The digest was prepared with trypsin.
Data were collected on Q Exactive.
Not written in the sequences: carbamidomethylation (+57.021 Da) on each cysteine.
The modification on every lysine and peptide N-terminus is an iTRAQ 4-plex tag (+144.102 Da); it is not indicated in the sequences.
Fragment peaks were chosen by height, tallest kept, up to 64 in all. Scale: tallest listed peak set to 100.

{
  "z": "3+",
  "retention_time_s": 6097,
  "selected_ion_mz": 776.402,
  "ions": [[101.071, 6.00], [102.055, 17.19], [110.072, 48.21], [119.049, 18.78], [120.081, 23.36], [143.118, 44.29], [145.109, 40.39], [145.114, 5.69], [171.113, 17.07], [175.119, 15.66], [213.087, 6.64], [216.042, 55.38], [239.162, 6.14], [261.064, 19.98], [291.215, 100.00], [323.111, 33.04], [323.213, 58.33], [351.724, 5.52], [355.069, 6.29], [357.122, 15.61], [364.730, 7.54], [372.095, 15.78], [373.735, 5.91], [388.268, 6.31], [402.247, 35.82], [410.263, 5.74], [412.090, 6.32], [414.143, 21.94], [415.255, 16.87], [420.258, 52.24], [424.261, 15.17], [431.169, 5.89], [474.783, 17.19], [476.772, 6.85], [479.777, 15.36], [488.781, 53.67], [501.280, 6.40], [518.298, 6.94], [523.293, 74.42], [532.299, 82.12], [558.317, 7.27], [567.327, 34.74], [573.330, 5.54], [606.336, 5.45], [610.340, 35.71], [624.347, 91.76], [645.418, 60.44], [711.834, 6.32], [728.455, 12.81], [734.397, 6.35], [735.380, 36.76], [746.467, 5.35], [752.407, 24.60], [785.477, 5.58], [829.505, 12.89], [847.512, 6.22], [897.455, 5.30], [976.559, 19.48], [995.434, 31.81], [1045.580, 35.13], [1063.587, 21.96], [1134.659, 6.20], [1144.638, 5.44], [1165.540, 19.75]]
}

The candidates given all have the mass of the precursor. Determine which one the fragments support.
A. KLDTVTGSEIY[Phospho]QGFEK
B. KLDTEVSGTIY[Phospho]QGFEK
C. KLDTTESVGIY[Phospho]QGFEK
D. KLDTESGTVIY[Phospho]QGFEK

C
The number of matched b and y ions is 11 for A, 11 for B, 18 for C and 11 for D.

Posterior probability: 99%
Fragment assignments: {"y1 +K": 291.215, "y2 +E": 420.258, "y3 +F": 567.327, "y4 +G": 624.347, "y5 +Q": 752.407, "y6 +Y[Phospho]": 995.434, "y8 +GI": 1165.540, "b3 +KLD": 645.418, "b3^2": 323.213, "b4 +T": 746.467, "b4^2": 373.735, "b5 +T": 847.512, "b5^2": 424.261, "b6 +E": 976.559, "b6^2": 488.781, "b7 +S": 1063.587, "b7^2": 532.299, "b9^2 +VG": 610.340, "y2-H2O": 402.247, "y4-H2O": 606.336, "y5-H2O": 734.397, "y5-NH3": 735.380, "b4-H2O": 728.455, "b4-H2O^2": 364.730, "b5-H2O": 829.505, "b5-H2O^2": 415.255, "b6-H2O^2": 479.777, "b7-H2O": 1045.580, "b7-H2O^2": 523.293, "b8-H2O": 1144.638, "int. GI-CO": 143.118, "int. GI": 171.113, "int. IY[Phospho]": 357.122, "int. Y[Phospho]Q": 372.095, "int. GIY[Phospho]": 414.143, "imm(Q)": 101.071, "imm(E)": 102.055, "imm(F)": 120.081, "imm(Y(ph))": 216.042, "whole tag": 145.109}